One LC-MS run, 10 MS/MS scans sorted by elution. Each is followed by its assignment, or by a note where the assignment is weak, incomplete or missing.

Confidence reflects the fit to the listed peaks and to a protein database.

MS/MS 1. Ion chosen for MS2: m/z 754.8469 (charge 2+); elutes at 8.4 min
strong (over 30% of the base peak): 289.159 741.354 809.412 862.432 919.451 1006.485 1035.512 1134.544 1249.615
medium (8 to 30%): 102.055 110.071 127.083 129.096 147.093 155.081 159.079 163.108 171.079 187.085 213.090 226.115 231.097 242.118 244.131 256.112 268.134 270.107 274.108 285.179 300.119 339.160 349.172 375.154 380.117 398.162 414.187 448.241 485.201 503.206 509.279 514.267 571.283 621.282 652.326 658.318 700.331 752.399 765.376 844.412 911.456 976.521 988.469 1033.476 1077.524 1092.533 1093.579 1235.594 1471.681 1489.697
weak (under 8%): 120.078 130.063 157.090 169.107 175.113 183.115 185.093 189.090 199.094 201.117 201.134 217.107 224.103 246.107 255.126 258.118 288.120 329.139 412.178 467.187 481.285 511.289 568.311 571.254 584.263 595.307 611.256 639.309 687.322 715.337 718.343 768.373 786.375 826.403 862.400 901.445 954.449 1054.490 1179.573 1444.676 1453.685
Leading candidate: not identified

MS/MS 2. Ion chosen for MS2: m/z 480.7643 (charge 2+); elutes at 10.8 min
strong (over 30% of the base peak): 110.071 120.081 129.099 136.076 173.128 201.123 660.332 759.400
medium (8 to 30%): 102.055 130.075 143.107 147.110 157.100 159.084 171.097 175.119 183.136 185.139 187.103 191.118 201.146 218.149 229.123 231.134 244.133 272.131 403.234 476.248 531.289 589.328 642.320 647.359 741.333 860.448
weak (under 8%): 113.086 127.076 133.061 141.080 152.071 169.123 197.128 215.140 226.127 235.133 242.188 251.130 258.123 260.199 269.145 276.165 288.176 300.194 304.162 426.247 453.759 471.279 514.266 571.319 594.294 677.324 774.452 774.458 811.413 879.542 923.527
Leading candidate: SLVEQVER selected as M+1
Estimated probability: 99%
Could also be: none close
Monoisotopic mass: 958.5084 Da | Share of listed intensity explained: 40%
Interpreted peaks:
* 173.128 = a2
* 759.400 = y6
* 660.332 = y5
* 201.123 = b2
* 531.289 = y4
* 175.119 = y1
* 102.055 = imm E
* 642.320 = y5-H2O
* 403.234 = y3
* 304.162 = y2
* 514.266 = y4-NH3
* 300.194 = b3

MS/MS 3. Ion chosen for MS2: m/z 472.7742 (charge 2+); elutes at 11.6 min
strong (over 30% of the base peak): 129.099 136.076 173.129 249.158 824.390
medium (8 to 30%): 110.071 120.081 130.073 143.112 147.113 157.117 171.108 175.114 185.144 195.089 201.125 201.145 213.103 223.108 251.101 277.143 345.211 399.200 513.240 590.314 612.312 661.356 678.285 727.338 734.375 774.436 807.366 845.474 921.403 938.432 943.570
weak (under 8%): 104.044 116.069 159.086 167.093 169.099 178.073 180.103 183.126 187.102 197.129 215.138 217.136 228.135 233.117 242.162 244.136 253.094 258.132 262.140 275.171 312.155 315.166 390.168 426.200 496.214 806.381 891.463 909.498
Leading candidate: VALASDLQK
Estimated probability: 90%
Could also be: none close
Monoisotopic mass: 943.5338 Da | Share of listed intensity explained: 8%
Interpreted peaks:
* 661.356 = y6
* 147.113 = y1
* 774.436 = y7
* 845.474 = y8
* 590.314 = y5
* 275.171 = y2

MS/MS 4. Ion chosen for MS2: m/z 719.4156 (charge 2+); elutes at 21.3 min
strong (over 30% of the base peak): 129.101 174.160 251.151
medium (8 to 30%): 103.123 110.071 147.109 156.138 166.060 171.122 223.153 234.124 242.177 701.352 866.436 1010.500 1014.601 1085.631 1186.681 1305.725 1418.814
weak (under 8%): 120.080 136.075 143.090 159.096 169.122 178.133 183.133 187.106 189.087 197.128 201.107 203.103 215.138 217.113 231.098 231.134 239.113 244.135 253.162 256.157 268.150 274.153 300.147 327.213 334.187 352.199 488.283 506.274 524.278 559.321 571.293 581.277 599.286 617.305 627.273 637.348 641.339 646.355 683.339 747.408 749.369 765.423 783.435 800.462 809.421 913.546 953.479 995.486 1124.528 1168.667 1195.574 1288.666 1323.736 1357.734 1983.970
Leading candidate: LHTATLQLANNIK selected as M+1
Estimated probability: 99%
Could also be: none close
Monoisotopic mass: 1435.8147 Da | Share of listed intensity explained: 46%
Interpreted peaks:
* 129.101 = y1-H2O
* 251.151 = b2
* 1186.681 = y11
* 110.071 = imm H
* 1305.725 = y12-H2O
* 1085.631 = y10
* 223.153 = a2
* 1014.601 = y9
* 1323.736 = y12
* 559.321 = y5
* 352.199 = b3
* 1168.667 = y11-H2O
* 765.423 = b7
* 488.283 = y4
* 913.546 = y8
* 800.462 = y7
* 506.274 = b5-H2O
* 783.435 = y7-NH3
* 637.348 = b12-NH3++
* 747.408 = b7-H2O
* 334.187 = b3-H2O
* 524.278 = b5

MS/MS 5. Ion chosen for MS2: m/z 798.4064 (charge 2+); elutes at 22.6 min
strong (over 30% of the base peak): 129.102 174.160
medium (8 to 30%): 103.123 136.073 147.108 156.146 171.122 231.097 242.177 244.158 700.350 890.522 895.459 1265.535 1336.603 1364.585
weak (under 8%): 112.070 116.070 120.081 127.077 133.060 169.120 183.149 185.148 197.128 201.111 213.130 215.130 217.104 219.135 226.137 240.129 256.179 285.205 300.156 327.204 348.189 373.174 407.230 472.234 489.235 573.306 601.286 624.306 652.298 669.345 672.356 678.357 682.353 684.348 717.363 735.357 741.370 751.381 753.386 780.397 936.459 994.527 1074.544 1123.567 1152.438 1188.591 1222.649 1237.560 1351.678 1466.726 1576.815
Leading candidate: KEDVEVPVYEYPK selected as M+1
Estimated probability: 99%
Could also be: none close
Monoisotopic mass: 1593.7926 Da | Share of listed intensity explained: 38%
Interpreted peaks:
* 129.102 = y1-H2O
* 895.459 = y7
* 700.350 = b6
* 136.073 = imm Y
* 1123.567 = y9
* 780.397 = y6-H2O
* 407.230 = y3
* 994.527 = y8
* 1188.591 = b10
* 672.356 = a6
* 1466.726 = y12
* 601.286 = b5
* 373.174 = b3
* 1222.649 = y10
* 472.234 = b4
* 682.353 = b6-H2O
* 669.345 = y11++

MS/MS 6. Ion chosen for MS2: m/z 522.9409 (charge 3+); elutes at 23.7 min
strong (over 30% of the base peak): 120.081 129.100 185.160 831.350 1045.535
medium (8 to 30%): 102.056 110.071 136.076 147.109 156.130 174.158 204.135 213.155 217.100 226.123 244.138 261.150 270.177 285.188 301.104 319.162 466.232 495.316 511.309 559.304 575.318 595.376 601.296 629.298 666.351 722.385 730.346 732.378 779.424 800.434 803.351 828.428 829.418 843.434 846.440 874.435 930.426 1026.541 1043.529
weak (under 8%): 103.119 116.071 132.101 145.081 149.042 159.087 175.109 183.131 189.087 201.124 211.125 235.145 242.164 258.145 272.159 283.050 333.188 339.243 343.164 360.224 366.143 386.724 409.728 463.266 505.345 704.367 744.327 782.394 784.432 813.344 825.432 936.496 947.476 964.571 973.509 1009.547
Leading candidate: KPIM[Oxidation]DEIFNTVNK selected as M+2
Estimated probability: 75%
Could also be: KP[Oxidation]IMDEIFNTVNK selected as M+2 (confidence 5%); another sequence or form (confidence 20%)
Too few site-determining ions to place the modification firmly.
Interpreted peaks, assuming the first:
* 120.081 = imm F
* 730.346 = b6
* 722.385 = y6
* 102.056 = imm E
* 575.318 = y5
* 843.434 = b7
* 666.351 = b6-CH4SO
* 601.296 = b5
* 704.367 = y6-H2O
* 947.476 = y8-NH3
* 409.728 = y7-NH3++
* 360.224 = y3
* 825.432 = b7-H2O
* 339.243 = b3

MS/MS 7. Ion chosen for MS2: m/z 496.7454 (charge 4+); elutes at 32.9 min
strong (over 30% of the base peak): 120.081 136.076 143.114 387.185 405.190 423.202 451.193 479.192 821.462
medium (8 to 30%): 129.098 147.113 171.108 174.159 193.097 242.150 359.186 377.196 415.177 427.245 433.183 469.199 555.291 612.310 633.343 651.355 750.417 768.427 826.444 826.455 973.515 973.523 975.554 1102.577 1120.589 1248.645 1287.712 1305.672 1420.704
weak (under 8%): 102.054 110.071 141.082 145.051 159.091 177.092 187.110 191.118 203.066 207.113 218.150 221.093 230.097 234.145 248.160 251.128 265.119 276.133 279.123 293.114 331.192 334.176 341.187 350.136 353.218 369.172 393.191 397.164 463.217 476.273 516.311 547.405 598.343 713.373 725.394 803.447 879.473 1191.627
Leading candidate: LGYETN[Deamidated]GGAFFLDRGHTK
Estimated probability: 90%
Could also be: none close
Monoisotopic mass: 1982.9486 Da | Share of listed intensity explained: 34%
Interpreted peaks:
* 423.202 = internal GAFF
* 120.081 = imm F
* 136.076 = imm Y
* 1120.589 = y9
* 973.523 = y8
* 1305.672 = y12
* 1248.645 = y11
* 1420.704 = y13
* 826.455 = y7
* 147.113 = y1
* 1102.577 = y9-H2O
* 1191.627 = y10
* 248.160 = y2
* 334.176 = b3
* 598.343 = y5
* 713.373 = y6
* 110.071 = imm H
* 463.217 = b4
* 102.054 = imm E
* 350.136 = internal GYE
* 276.133 = internal GAF

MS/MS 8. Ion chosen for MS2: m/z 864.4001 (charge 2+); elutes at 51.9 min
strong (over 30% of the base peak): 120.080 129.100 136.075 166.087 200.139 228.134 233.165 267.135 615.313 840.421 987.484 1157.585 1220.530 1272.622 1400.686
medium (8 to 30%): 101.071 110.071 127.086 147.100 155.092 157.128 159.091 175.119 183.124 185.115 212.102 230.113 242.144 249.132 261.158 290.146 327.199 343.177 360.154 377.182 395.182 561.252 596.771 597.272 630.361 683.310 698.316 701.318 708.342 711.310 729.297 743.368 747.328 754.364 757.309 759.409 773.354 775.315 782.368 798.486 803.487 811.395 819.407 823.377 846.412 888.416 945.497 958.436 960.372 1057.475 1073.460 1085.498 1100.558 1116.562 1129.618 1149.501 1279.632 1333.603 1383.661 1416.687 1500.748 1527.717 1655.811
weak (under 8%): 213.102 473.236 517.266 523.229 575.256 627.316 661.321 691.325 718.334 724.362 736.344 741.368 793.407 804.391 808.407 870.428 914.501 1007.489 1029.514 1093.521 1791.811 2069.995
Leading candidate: FLDM[Oxidation]GKDYYALQTF
Estimated probability: 99%
Could also be: none close
Monoisotopic mass: 1726.7913 Da | Share of listed intensity explained: 27%
Interpreted peaks:
* 1220.530 = b10
* 120.080 = imm F
* 136.075 = imm Y
* 267.135 = y2
* 166.087 = y1
* 233.165 = a2
* 101.071 = imm Q
* 377.182 = y3-H2O
* 1333.603 = b11
* 1149.501 = b9
* 823.377 = b7
* 708.342 = b6
* 261.158 = b2
* 888.416 = y7-NH3
* 782.368 = y13-NH3++
* 1085.498 = b9-CH4SO
* 773.354 = b13-NH3++
* 523.229 = b4
* 724.362 = y6-H2O
* 691.325 = b6-NH3
* 575.256 = b9++

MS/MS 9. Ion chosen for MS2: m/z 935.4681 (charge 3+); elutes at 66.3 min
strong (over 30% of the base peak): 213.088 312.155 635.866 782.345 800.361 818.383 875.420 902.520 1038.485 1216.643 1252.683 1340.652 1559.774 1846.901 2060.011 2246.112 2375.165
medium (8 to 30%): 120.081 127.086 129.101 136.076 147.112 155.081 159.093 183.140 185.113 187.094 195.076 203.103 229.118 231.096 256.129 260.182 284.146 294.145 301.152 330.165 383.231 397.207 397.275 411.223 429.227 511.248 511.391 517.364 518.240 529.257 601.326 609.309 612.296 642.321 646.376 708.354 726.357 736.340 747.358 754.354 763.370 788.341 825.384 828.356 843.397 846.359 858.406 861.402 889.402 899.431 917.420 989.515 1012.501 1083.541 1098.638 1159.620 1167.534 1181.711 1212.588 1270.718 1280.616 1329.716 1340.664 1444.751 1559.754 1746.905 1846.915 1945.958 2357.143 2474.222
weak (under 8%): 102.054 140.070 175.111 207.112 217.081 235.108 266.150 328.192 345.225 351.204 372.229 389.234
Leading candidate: ETVVESVNVTWDDIGGLDDIKEELK selected as M+1
Estimated probability: 95%
Could also be: none close
Monoisotopic mass: 2802.3811 Da | Share of listed intensity explained: 36%
Interpreted peaks:
* 1216.643 = y11
* 312.155 = b3-H2O
* 213.088 = b2-H2O
* 2060.011 = y18
* 1846.901 = y16
* 2246.112 = y20
* 1559.774 = y14
* 2375.165 = y21
* 330.165 = b3
* 1159.620 = y10
* 129.101 = y1-H2O
* 411.223 = b4-H2O
* 1945.958 = y17
* 2474.222 = y22
* 1329.716 = y12
* 231.096 = b2
* 1444.751 = y13
* 989.515 = y8
* 147.112 = y1
* 159.093 = imm W
* 726.357 = b7-H2O
* 301.152 = internal SVN
* 2357.143 = y21-H2O
* 646.376 = y5
* 429.227 = b4
* 203.103 = a2
* 858.406 = b8
* 389.234 = y3
* 102.054 = a1

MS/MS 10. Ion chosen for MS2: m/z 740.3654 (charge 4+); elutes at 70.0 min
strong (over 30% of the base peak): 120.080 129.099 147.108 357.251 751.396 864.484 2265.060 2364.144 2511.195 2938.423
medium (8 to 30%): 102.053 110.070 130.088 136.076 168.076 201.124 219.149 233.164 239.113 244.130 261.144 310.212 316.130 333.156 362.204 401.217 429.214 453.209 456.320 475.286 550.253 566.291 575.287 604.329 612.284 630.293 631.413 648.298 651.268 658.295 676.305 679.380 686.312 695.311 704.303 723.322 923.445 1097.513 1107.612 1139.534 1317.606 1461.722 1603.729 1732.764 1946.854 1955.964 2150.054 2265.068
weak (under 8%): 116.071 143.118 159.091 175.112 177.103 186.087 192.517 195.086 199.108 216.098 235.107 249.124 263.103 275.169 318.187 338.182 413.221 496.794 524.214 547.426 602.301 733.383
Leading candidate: QGFLFVDGHDFTQEEVDKLFELSQK selected as M+2
Estimated probability: 99%
Could also be: none close
Monoisotopic mass: 2955.4291 Da | Share of listed intensity explained: 48%
Interpreted peaks:
* 120.080 = imm F
* 2511.195 = y21
* 2364.144 = y20
* 751.396 = y6
* 864.484 = y7
* 2265.068 = y19
* 1955.964 = y16
* 1107.612 = y9
* 110.070 = imm H
* 1732.764 = b15-H2O
* 1603.729 = b14-H2O
* 604.329 = y5
* 130.088 = y1-NH3
* 475.286 = y4
* 1946.854 = b17-H2O
* 2150.054 = y18
* 362.204 = y3
* 316.130 = b3-NH3
* 429.214 = b4-NH3
* 244.130 = internal DK
* 168.076 = b2-H2O
* 333.156 = b3
* 201.124 = internal LS
* 550.253 = b10-NH3++
* 186.087 = b2
* 733.383 = y6-H2O
* 496.794 = y8++
* 216.098 = internal SQ
* 275.169 = y2
* 195.086 = internal GH
* 235.107 = internal DF-CO
* 249.124 = internal FT
* 263.103 = internal DF

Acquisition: Proteolytic enzyme: trypsin.